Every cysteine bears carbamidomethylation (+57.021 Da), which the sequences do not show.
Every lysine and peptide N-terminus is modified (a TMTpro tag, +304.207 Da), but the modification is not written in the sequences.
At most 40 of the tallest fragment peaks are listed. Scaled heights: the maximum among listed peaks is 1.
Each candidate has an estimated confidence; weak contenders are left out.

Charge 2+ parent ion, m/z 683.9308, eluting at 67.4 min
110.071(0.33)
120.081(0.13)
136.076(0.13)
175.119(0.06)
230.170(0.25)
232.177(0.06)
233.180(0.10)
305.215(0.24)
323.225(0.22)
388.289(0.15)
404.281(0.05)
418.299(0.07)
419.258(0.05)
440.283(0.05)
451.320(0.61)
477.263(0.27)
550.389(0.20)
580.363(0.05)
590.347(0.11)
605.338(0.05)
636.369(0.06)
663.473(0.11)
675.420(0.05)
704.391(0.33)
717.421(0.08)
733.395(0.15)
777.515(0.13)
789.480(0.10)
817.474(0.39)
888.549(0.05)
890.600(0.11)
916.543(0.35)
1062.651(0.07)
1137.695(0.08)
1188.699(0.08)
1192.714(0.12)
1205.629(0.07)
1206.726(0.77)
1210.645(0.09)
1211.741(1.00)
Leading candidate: GDINLVK
Reliability: 99%
Also possible: none close
PTMs: only the fixed ones
Elemental formula: C49[13C]14H109N11[15N]4O17
Calculated mass: 1365.8477 Da
Precursor error: -0.5 ppm
Backbone bonds with an ion: 5 of 6
Marked peaks: 451.320 is y1, 817.474 is b5, 916.543 is b6, 704.391 is b4, 477.263 is b2, 305.215 is intact tag, 550.389 is y2, 777.515 is y4, 890.600 is y5, 590.347 is b3, 663.473 is y3, 789.480 is a5, 675.420 is prec-NH3(2+), 888.549 is a6

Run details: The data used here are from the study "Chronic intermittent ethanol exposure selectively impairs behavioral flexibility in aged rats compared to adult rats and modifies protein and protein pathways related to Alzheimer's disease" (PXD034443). The sample material stems from Rattus norvegicus. Sample details: material: hippocampus; time: young adult (8 weeks old at start); tmt mix: ethanol gavage and water gavage rats; fraction: 6. Proteins were subjected to digestion with trypsin. Mass spectrometer used: Q Exactive HF.